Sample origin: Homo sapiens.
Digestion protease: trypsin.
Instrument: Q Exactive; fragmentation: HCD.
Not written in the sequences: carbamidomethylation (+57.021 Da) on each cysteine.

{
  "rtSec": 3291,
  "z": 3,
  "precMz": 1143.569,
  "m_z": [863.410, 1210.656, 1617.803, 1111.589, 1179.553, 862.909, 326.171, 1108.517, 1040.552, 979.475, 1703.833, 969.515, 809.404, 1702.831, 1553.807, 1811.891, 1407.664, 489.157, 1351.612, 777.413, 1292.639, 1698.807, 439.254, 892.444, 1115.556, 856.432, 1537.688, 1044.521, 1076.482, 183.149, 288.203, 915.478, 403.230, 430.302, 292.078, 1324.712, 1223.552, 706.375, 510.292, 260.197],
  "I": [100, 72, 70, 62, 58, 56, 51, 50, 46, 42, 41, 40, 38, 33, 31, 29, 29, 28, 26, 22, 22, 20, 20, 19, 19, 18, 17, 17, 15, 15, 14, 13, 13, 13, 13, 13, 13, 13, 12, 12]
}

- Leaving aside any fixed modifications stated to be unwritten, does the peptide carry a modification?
  Yes - oxidation on M28.

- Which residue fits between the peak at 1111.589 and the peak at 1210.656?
  The spacing of 99.067 matches valine (V), whose residue mass is 99.068.

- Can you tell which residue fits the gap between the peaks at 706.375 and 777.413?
  Difference 71.038, in line with alanine (A) (residue mass 71.037).

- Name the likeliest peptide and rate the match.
  YLLSHGANIAAVNSDGDLPLDLAESDAM[+15.9949]EGLLK [0.99]

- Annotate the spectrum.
  260.197	y2
326.171	internal-DLP
430.302	y4
439.254	internal-DLPL
510.292	internal-PLDLA
706.375	y6
777.413	y7
809.404	y15²⁺
856.432	b8
892.444	y8
915.478	y9-CH4SO
969.515	b9
979.475	y9
1040.552	b10
1044.521	y10-CH4SO
1108.517	y10
1111.589	b11
1115.556	y11-CH4SO
1179.553	y11
1210.656	b12
1292.639	y12
1324.712	b13
1407.664	y13
1553.807	y15-CH4SO
1617.803	y15
1698.807	b17
1811.891	b18
Further peaks fit a co-eluting peptide: MCINTEWGAFGDDGSLEDIR (2+), giving y2 288.203, b2 292.078, y3 403.230, y10 1076.482, y11 1223.552, y13 1351.612, y14 1537.688